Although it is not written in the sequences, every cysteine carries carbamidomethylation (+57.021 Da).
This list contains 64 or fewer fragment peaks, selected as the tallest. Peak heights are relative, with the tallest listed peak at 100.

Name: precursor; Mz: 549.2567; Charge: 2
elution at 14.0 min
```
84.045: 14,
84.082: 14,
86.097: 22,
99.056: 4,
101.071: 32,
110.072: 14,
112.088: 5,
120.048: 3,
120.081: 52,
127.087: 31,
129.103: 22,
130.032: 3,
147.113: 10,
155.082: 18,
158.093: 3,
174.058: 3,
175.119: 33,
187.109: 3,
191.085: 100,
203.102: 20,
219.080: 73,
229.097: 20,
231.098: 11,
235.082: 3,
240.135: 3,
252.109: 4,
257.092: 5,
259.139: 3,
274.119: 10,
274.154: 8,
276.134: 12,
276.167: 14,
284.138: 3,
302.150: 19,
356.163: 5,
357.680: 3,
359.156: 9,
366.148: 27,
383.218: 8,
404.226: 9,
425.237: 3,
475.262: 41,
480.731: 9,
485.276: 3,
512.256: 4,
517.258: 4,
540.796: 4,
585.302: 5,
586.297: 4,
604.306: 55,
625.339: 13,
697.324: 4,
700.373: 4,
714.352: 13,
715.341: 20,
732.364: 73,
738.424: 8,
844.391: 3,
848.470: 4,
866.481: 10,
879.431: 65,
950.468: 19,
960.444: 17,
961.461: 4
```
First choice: M(ox)AFQEAQTR
Certainty: confident
PTMs: oxidation on M1
Formula: C45H72N14O16S
Share of listed intensity explained: 68%
Species: Myxococcus xanthus
Order not shown by the fragments: none
Assignments: 175.119 is y1+; 276.167 is y2+; 404.226 is y3+; 475.262 is y4+; 604.306 is y5+; 732.364 is y6+; 879.431 is y7+; 950.468 is y8+; 219.080 is b2+; 366.148 is b3+; 158.093 is y1-NH3+; 259.139 is y2-NH3+; 586.297 is y5-H2O+; 714.352 is y6-H2O+; 715.341 is y6-NH3+; 357.680 is y6-H2O++; 155.082 is b2-CH4SO+; 302.150 is b3-CH4SO+; 120.048 is a1+; 191.085 is a2+; 517.258 is parent-CH4SO++; 276.134 is internal FQ; 84.045 is imm. E-H2O; 101.071 is imm. Q; 112.088 is imm. R-NH3; 120.081 is imm. F
Another precursor seems to contribute: TEQIIEHAR, charge 2, m/z 548.79; its peaks: 231.098 is b2+; 359.156 is b3+; 383.218 is y3+; 512.256 is y4+; 625.339 is y5+; 738.424 is y6+; 866.481 is y7+

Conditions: This sample is of Myxococcus xanthus DK 1622 origin. The study asks how PilY1 and four minor pilins contribute to type IVa pilus extension in Myxococcus xanthus. Label-free proteomics was used on whole-cell extracts of cells grown on CTT agar and on pull-downs of tagged PilY1.3 or PilW3 against tagged GFP controls, to find interaction partners within the pilus machine. Experimental condition: strain: DK1622 derivative. Protease used: trypsin. MS instrument: Q Exactive.